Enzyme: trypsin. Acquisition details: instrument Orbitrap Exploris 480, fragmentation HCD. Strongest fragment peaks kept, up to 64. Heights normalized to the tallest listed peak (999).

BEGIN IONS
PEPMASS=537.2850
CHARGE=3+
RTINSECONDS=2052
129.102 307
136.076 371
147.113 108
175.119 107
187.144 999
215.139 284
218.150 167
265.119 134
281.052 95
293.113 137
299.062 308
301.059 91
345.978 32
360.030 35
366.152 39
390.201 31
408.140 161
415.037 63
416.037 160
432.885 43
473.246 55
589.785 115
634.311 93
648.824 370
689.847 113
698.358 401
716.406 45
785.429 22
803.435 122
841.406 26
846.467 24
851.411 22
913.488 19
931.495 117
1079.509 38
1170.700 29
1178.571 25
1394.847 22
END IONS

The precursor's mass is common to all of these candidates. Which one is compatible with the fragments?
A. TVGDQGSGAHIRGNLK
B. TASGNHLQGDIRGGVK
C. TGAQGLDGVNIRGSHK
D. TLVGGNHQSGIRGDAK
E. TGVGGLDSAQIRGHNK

(D)

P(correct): 99%
Peak labels:
y1	147.113
y2	218.150
y4	390.201
y7	716.406
y8	803.435
y9	931.495
y13++	648.824
y13+++	432.885
y14++	698.358
b2	215.139
y1-H2O	129.102
y8-H2O	785.429
y9-H2O	913.488
y14-NH3++	689.847
a2	187.144
internal GGNH	366.152